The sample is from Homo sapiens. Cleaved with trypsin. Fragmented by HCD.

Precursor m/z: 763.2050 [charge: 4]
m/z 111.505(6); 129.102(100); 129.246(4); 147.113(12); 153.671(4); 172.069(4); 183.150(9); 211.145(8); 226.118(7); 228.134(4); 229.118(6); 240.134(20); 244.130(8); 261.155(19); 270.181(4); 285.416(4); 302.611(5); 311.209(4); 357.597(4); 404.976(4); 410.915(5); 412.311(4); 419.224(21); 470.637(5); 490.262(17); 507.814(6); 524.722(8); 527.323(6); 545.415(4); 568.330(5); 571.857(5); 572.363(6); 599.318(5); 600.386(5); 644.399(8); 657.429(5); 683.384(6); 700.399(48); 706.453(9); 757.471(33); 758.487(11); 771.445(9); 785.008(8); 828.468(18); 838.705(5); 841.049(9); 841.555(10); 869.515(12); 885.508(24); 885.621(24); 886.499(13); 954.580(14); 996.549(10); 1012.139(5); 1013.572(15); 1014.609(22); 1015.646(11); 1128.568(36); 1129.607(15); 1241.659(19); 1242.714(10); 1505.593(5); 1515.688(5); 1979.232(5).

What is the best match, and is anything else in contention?
- LFRNILKEKGIVVGIKLDQGGAPLAGTNK, confident, 99%

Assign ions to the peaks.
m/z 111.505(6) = ?; 129.102(100) = y1-H2O; 129.246(4) = ?; 147.113(12) = y1; 153.671(4) = ?; 172.069(4) = ?; 183.150(9) = ?; 211.145(8) = ?; 226.118(7) = GAP internal; 228.134(4) = ?; 229.118(6) = ?; 240.134(20) = ?; 244.130(8) = y2-NH3; 261.155(19) = b2; 270.181(4) = GIV internal; 285.416(4) = ?; 302.611(5) = ?; 311.209(4) = ?; 357.597(4) = ?; 404.976(4) = ?; 410.915(5) = ?; 412.311(4) = ?; 419.224(21) = y4; 470.637(5) = ?; 490.262(17) = y5; 507.814(6) = b8²⁺; 524.722(8) = ?; 527.323(6) = ?; 545.415(4) = ?; 568.330(5) = ?; 571.857(5) = b9²⁺; 572.363(6) = b9²⁺ M+1; 599.318(5) = ?; 600.386(5) = ?; 644.399(8) = b5; 657.429(5) = ?; 683.384(6) = y7-NH3; 700.399(48) = y7; 706.453(9) = b12²⁺; 757.471(33) = b6; 758.487(11) = ?; 771.445(9) = y8; 785.008(8) = ?; 828.468(18) = y9; 838.705(5) = ?; 841.049(9) = ?; 841.555(10) = ?; 869.515(12) = ?; 885.508(24) = ?; 885.621(24) = ?; 886.499(13) = ?; 954.580(14) = ?; 996.549(10) = ?; 1012.139(5) = ?; 1013.572(15) = ?; 1014.609(22) = b8; 1015.646(11) = ?; 1128.568(36) = y12; 1129.607(15) = ?; 1241.659(19) = y13; 1242.714(10) = ?; 1505.593(5) = ?; 1515.688(5) = ?; 1979.232(5) = ?.

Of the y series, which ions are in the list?
y1, y4, y5, y7, y8, y9, y12 and y13.

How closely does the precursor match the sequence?
That is an error of +3.2 ppm, since the calculated m/z is 763.2026.